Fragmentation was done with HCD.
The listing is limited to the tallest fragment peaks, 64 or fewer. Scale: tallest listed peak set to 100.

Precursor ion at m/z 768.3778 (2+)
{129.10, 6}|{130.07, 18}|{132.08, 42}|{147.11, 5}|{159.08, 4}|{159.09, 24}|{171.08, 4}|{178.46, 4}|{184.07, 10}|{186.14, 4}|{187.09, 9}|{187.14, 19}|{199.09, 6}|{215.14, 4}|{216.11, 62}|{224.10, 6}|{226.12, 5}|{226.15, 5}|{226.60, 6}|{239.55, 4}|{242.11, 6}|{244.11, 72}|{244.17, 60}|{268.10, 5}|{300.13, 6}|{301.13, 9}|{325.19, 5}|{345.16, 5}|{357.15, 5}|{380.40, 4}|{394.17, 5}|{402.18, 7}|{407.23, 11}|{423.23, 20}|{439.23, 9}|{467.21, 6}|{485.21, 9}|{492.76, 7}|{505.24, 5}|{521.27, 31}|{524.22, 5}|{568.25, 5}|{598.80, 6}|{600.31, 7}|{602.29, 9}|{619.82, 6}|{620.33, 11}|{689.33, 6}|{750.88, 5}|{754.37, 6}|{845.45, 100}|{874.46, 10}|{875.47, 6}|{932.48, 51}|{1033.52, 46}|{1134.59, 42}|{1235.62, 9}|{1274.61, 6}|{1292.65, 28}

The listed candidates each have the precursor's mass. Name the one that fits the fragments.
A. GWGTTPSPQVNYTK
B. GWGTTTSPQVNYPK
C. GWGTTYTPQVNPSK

B fits best. b and y ions that find a matching peak: 8 for A, 15 for B and 8 for C.

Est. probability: 99%
Identified fragments: y_7 845.45; b_2 244.11; a_2 216.11; y_2 244.17; y_8 932.48; y_9 1033.52; y_10 1134.59; y_4 521.27; y_12 1292.65; imm. W 159.09; y_7++ 423.23; y_3 407.23; y_5 620.33; b_3 301.13; int PQVNY 602.29; y_11 1235.62; b_5-H2O 485.21; int PQVN 439.23; b_4 402.18; y_1-H2O 129.10; int PQV 325.19; int PQ 226.12; y_2-H2O 226.15; int QVNY 505.24; y_1 147.11; int GT 159.08